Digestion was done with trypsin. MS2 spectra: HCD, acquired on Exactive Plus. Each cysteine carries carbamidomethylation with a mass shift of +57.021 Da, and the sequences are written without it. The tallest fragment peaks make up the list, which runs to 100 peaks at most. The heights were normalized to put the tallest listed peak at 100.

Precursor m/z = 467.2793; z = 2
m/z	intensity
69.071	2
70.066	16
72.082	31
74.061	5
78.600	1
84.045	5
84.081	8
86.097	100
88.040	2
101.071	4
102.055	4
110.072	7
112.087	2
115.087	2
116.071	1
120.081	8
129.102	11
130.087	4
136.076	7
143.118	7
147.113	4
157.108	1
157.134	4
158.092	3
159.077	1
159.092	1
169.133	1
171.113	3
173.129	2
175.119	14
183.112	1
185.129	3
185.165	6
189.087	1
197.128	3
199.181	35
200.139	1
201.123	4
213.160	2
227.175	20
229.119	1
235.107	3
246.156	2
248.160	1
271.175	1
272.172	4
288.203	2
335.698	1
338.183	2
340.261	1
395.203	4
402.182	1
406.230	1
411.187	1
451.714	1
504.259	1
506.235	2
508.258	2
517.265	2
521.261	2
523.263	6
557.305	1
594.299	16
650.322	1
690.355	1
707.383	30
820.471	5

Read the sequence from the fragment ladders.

With m/z 467.2793 and charge 2+, the precursor has a neutral mass of 932.544 Da.

The y ions, taken from the C-terminus, build up from water plus a proton (19.018):
y1 175.119: +156.101 = R
y2 338.183: +163.064 = Y
y3 395.203: +57.020 = G
y4 523.263: +128.060 = Q
y5 594.299: +71.036 = A
y6 707.383: +113.084 = L/I
y7 820.471: +113.088 = L/I
From the final y ion to the whole peptide (MH+): 113.08 = L/I

Start at 1.007 (a proton) and follow the b series from the N-terminus:
b2 227.175: +226.168 = possibly L/I + L/I
b3 340.261: +113.086 = L/I

For the matched peptide, ILLAQGYR, the calculated mass is 932.544 Da. The masses do not tell L from I, so that choice is not read from the ladders.

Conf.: 99%
Peak labels:
immonium Q-NH3 84.045
immonium L/I 86.097
immonium Q 101.071
immonium R-NH3 112.087
immonium Y 136.076
y1-H2O 157.108
internal-LA-CO 157.134
y1-NH3 158.092
y1 175.119
internal-LA 185.129
a2 199.181
b2 227.175
y2 338.183
b3 340.261
y3 395.203
y4-NH3 506.235
y4 523.263
y5 594.299
y6-NH3 690.355
y6 707.383
y7 820.471